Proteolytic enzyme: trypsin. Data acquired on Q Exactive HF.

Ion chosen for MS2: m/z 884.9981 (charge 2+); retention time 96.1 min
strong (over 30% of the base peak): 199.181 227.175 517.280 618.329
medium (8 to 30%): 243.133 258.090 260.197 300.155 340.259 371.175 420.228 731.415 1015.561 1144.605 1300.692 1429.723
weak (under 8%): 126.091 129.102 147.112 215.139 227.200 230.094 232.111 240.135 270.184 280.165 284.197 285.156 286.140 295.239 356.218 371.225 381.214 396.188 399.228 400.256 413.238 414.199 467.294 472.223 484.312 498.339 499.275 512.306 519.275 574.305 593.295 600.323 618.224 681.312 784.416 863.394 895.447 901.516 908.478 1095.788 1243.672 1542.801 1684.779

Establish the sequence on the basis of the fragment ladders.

Precursor: m/z 884.9981; charge: 2+; neutral mass: 1767.982 Da.

Beginning at water plus a proton (19.018), read the y ions from the C-terminus:
y1 147.112: +128.094 = K
y2 260.197: +113.085 = L/I
y3 420.228: +160.031 = C(+57.02)
y4 517.280: +97.052 = P
y5 618.329: +101.049 = T
y6 731.415: +113.086 = L/I
y? 901.516: +170.101 = a gap that may be A + V, or G + L/I (this step gives no order)
y? 1015.561: +114.045 = N
y? 1144.605: +129.044 = E
y? 1243.672: +99.067 = V
y? 1300.692: +57.020 = G
y? 1429.723: +129.031 = E
Beyond the last y ion, up to the whole peptide (MH+): 339.27 = an unread stretch

With a proton (1.007) as the starting point, the b ladder from the N-terminus reads:
b2 227.175: +226.168 = perhaps L/I + L/I
b3 340.259: +113.084 = L/I

Sequence with mass gaps: [226.168]LEGVEN[170.101]LTPC(+57.02)LK. Any L could be I.

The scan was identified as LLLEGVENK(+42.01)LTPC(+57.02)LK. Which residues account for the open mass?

226.168 = LL (calculated 226.168)
170.101 = K(+42.01) (calculated 170.106)
The peptide's calculated mass is 1767.980 Da.

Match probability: 99%
Peaks accounted for: 126.091 -> imm(K(ac)-17), 129.102 -> y1-18, 147.112 -> y1, 199.181 -> a2, 215.139 -> internal LT, 227.175 -> b2, 230.094 -> internal PC(+57.02)-28, 243.133 -> internal LE, 258.090 -> internal PC(+57.02), 260.197 -> y2, 284.197 -> internal K(+42.01)L, 285.156 -> internal NK(+42.01), 286.140 -> internal EGV, 300.155 -> internal LEG, 340.259 -> b3, 356.218 -> internal LLE, 371.175 -> internal PC(+57.02)L, 396.188 -> internal ENK(+42.01)-18, 413.238 -> internal LLEG, 414.199 -> internal ENK(+42.01), 420.228 -> y3, 472.223 -> internal LTPC(+57.02), 499.275 -> y8-18^2, 517.280 -> y4, 600.323 -> y5-18, 618.329 -> y5, 731.415 -> y6, 901.516 -> y7, 1015.561 -> y8, 1144.605 -> y9, 1243.672 -> y10, 1300.692 -> y11, 1429.723 -> y12